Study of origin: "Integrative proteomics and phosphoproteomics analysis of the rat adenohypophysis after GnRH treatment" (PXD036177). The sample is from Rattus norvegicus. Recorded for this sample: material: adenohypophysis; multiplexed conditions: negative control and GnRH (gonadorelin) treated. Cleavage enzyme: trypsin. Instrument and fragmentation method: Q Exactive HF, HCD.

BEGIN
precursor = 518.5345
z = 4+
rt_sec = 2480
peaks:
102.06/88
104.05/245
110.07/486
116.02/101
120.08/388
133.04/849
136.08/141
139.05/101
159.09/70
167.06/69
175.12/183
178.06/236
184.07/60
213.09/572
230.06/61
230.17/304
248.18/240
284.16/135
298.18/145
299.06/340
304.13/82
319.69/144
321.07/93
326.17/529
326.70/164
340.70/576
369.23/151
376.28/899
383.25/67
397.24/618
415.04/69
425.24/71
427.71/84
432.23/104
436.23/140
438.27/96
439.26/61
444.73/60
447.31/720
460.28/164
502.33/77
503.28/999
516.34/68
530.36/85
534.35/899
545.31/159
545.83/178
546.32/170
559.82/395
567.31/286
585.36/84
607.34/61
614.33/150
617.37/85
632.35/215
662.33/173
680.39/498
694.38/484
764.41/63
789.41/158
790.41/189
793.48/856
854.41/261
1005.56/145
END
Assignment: [TMT6plex]-AHEILPDLVC[Carbamidomethyl]C[Carbamidomethyl]SAK[TMT6plex]
Conf.: confident
Mods: a TMT 6/10/11-plex tag on the N-terminus, carbamidomethylation on C10, carbamidomethylation on C11 and a TMT 6/10/11-plex tag on K14; Formula: C84[13C]8H153N21[15N]2O26S2; Precursor mass error: +3.9 ppm; Intensity explained: 67%; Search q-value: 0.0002; From protein: T-complex protein 1 subunit theta (Cct8, D4ACB8); Protein positions: 139-152; Order taken from the database: A1-H2, P6-D7
Ion assignments: 376.28 (y1), 447.31 (y2), 534.35 (y3), 694.38 (y4), 854.41 (y5), 427.71 (y5++), 438.27 (b2), 567.31 (b3), 284.16 (b3++), 680.39 (b4), 340.70 (b4++), 793.48 (b5), 397.24 (b5++), 1005.56 (b7), 503.28 (b7++), 559.82 (b8++), 516.34 (y3-H2O), 213.09 (internal PD), 321.07 (internal C[Carbamidomethyl]C[Carbamidomethyl]), 326.17 (internal LPD), 425.24 (internal PDLV), 102.06 (imm. E), 110.07 (imm. H), 133.04 (imm. C(cam)), 230.17 (tag ion)
Likely also present: [TMT6plex]-DSLSMGDDTLLR, charge 3, m/z 517.94; its peaks: 175.12 (y1), 432.23 (b2), 502.33 (y4), 545.31 (b3), 617.37 (y5), 632.35 (b4), 789.41 (y7)